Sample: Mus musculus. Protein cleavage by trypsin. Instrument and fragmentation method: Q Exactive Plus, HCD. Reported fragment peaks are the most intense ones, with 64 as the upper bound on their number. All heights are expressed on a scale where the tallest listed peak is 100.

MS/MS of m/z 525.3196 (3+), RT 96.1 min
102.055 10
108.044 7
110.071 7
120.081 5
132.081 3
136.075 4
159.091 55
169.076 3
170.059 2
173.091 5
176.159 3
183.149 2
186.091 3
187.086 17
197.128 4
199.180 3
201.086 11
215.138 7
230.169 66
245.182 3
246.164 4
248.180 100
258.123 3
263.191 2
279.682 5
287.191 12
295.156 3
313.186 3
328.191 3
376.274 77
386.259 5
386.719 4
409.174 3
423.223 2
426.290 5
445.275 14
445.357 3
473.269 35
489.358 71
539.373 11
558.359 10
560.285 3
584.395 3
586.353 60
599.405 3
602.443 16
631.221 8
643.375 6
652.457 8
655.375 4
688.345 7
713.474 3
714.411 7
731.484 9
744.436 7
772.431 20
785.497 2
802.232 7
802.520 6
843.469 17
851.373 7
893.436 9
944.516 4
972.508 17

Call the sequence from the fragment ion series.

The neutral mass calculated from the precursor m/z 525.3196 and charge 3+ is 1572.937 Da.

Here is the y series, read from the C-terminus and starting from water plus a proton (19.018):
y1 376.274: +357.256 = K(+229.16)
y2 489.358: +113.084 = L/I
y3 602.443: +113.085 = L/I
y4 731.484: +129.041 = E
y5 802.520: +71.036 = A
Delta (MH+ - last y): 771.42 = a gap of unknown composition

b series, N-terminal end first, starting from the mass of a proton (1.007):
b1 287.191: +286.184 = G with the terminal +229.16
b2 473.269: +186.078 = W
b3 586.353: +113.084 = L/I
b4 772.431: +186.078 = W
b5 843.469: +71.038 = A
b6 972.508: +129.039 = E
Gap between the last b ion and the whole peptide (MH+, less water): 583.43 = a gap of unknown composition

matched_peptide = (+229.16)-GWLWAEILK(+229.16); calculated_mass = 1572.943 Da. The ladders do not distinguish L from I.

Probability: 0.99
Identified fragments:
  376.274 y1 +K(+229.16)
  489.358 y2 +L
  245.182 y2^2
  602.443 y3 +I
  731.484 y4 +E
  802.520 y5 +A
  287.191 b1 +(+229.16)-G
  473.269 b2 +W
  586.353 b3 +L
  772.431 b4 +W
  843.469 b5 +A
  972.508 b6 +E
  713.474 y4-18
  785.497 y5-17
  445.275 a2
  558.359 a3
  744.436 a4
  944.516 a6
  173.091 int AE-28
  201.086 int AE
  258.123 int WA
  102.055 imm. E
  159.091 imm. W
  230.169 cleaved tag